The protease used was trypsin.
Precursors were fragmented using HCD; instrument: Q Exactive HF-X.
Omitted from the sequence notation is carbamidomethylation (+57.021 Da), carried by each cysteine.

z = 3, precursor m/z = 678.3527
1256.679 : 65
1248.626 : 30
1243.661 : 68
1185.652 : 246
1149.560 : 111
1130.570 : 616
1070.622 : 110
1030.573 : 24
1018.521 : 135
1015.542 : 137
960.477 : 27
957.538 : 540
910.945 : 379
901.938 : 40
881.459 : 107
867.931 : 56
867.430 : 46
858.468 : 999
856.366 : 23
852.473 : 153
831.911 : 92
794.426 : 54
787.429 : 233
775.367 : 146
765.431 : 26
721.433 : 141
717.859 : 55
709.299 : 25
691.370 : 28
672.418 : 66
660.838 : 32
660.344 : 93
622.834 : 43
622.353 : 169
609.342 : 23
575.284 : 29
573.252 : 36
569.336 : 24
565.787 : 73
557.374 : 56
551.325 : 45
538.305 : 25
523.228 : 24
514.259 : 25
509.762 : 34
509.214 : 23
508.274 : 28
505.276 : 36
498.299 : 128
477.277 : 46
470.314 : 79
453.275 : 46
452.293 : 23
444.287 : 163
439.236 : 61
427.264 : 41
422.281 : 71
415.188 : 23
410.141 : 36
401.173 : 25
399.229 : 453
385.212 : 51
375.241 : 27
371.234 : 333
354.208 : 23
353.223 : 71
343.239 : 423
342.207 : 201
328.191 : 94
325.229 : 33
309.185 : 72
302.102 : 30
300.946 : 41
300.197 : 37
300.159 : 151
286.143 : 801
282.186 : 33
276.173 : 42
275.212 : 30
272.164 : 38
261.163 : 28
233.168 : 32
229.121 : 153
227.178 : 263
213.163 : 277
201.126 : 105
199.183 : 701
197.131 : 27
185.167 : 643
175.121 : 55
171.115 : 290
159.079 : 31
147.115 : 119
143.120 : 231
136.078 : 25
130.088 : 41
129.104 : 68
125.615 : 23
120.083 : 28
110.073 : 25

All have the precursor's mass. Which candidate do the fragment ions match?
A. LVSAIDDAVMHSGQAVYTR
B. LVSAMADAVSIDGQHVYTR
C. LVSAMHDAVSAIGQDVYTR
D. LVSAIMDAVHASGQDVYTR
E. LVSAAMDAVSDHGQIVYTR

The answer is A.

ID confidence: 0.99
Annotated peaks: a2 185.17, y17^2+ 910.95, b4 371.23, b2 213.16, internal AID 300.16, y14^2+ 775.37, y9 1018.52, y10 1149.56, y8 881.46, y12^2+ 660.34, y15^2+ 831.91, b4-H2O 353.22, y3 439.24, y16^2+ isotope 867.93, y1 175.12, y13^2+ 717.86, y7 794.43, y16^2+ 867.43, y2 276.17, y17-H2O^2+ 901.94, internal SAI 272.16, b3 300.20, y9^2+ 509.76, b3-H2O 282.19, y11 1248.63, internal DDA 302.10, y10^2+ 575.28, y18^2+ 960.48, internal DDAV 401.17, Y immonium 136.08, y4 538.31, H immonium 110.07, internal AIDD 415.19, y5 609.34
Probable second peptide in the scan: VADLVADDITPVK (2+, m/z 678.38): y1 147.12, b2 171.12, b3 286.14, y3 343.24, b4 399.23, y4 444.29, b5 498.30, y5 557.37, b6 569.34, y7 787.43, y8 858.47, y9 957.54, y10 1070.62, y11 1185.65